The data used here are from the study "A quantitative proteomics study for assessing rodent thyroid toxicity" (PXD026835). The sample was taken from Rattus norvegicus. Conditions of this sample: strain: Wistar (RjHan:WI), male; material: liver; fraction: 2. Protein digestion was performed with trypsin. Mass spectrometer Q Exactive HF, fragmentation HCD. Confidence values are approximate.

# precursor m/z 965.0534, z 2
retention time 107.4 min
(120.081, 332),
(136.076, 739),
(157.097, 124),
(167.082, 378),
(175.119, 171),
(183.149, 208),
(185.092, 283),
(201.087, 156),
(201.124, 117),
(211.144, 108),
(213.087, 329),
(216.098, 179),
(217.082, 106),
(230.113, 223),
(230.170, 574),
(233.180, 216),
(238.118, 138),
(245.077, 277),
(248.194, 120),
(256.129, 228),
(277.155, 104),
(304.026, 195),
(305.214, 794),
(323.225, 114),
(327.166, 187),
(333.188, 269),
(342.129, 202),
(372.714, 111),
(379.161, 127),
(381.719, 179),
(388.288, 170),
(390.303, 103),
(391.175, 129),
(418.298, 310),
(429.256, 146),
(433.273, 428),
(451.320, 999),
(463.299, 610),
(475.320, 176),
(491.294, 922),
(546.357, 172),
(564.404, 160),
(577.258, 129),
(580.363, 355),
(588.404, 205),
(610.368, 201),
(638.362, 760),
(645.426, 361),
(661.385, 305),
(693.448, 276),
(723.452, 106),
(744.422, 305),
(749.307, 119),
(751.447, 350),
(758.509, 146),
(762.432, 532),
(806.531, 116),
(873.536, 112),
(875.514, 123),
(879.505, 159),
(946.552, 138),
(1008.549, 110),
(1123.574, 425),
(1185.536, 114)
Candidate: (tmtpro)-WFLQEDILEK(tmtpro)
Confidence: 0.99
Runners-up: nothing close
Modified residues: a TMTpro tag on the N-terminus and a TMTpro tag on K10
Calculated monoisotopic mass: 1928.0904 Da
Precursor mass error: +0.9 ppm
Bond coverage: 9 of 9
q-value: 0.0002
From protein: Arylacetamide deacetylase (Aadac, Q9QZH8)
Residues: 165-174
Neutral mass: 1928.092 Da
Annotated peaks: [(120.081, "imm(F)"), (305.214, "whole tag"), (451.320, "y1"), (463.299, "a1"), (491.294, "b1"), (580.363, "y2"), (610.368, "a2"), (638.362, "b2"), (693.448, "y3"), (723.452, "a3"), (751.447, "b3"), (806.531, "y4"), (879.505, "b4"), (1008.549, "b5"), (1123.574, "b6")]